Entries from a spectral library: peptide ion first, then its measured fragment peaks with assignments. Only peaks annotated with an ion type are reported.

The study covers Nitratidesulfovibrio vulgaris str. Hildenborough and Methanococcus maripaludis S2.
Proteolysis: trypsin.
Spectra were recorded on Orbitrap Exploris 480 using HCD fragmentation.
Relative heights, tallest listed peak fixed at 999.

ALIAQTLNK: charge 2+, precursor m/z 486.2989
(129.10,873) y1-H2O
(130.09,169) y1-NH3
(147.11,297) y1
(157.13,905) a2
(185.13,489) b2
(244.13,105) y2-NH3
(261.16,620) y2
(298.21,114) b3
(357.21,174) y3-NH3
(475.29,218) y4
(586.33,147) y5-NH3
(603.35,270) y5
(674.39,999) y6
(787.47,781) y7
Estimated probability: 99%

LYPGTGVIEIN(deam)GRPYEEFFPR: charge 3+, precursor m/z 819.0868
(120.08,270) imm. F
(136.08,569) imm. Y
(155.08,268) int PG
(175.12,246) y1
(249.16,564) a2
(256.13,129) int PGT
(277.15,122) b2
(313.15,122) int PGTG
(412.22,236) int PGTGV
(649.32,821) y10^2
(706.84,362) y11^2
(727.04,952) y19^3
(763.38,231) y12^2
(827.90,313) y13^2
(884.45,570) y14^2
(884.94,694) y14^2 isotope
(962.49,417) y16^2
(1013.02,267) y17^2
(1041.53,561) y18^2
(1081.54,128) y19-NH3^2
(1090.06,999) y19^2
Estimated probability: 98%